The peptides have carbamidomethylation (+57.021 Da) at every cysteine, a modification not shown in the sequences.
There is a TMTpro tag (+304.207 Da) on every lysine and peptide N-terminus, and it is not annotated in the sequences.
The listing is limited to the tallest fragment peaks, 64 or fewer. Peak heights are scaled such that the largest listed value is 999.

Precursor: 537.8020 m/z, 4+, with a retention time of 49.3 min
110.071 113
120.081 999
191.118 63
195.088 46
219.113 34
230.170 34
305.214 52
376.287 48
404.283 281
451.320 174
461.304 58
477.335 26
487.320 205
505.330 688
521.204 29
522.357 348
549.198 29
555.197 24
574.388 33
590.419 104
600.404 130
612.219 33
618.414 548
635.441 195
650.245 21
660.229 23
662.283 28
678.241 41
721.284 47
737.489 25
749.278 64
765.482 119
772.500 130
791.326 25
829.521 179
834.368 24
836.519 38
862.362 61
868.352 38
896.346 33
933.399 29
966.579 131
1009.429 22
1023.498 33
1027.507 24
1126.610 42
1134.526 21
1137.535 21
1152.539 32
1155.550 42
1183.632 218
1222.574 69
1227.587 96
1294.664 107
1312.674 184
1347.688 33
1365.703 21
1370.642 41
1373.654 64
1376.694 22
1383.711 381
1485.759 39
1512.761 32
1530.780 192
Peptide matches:
#1 VTIFAEGCHGHLAK: 99%
Modified residues: only the fixed ones | Monoisotopic mass: 2147.1807 Da | Precursor mass error: -0.8 ppm | Share of listed intensity explained: 83% | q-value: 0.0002 | Protein: Electron transfer flavoprotein-ubiquinone oxidoreductase, mitochondrial (Etfdh, Q6UPE1) | Measured neutral mass: 2147.179 Da | Stretches of unproven order: none
Peaks accounted for: 120.081 imm(F), 505.330 b2, 618.414 b3, 1383.711 y10, 522.357 y2, 404.283 b1, 1183.632 y8, 487.320 b2-H2O, 635.441 y3, 1530.780 y11, 1312.674 y9, 829.521 y5, 451.320 y1, 966.579 y6, 772.500 y4, 600.404 b3-H2O, 765.482 b4, 110.071 imm(H), 1294.664 y9-H2O, 590.419 a3, 191.118 internal FA-CO, 305.214 whole tag, 376.287 a1, 195.088 internal HG, 1126.610 y7, 836.519 b5, 219.113 internal FA, 1512.761 y11-H2O, 477.335 a2, 737.489 a4, 1376.694 b10, 1365.703 y10-H2O

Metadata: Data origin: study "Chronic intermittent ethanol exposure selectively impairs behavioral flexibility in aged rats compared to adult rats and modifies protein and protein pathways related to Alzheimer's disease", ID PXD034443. The sample was obtained from Rattus norvegicus. Sample details: material: hippocampus; time: aged (70 weeks old at start); tmt mix: ethanol gavage and water gavage rats; fraction: 12. Proteins were subjected to digestion with trypsin. Spectrometer: Q Exactive HF.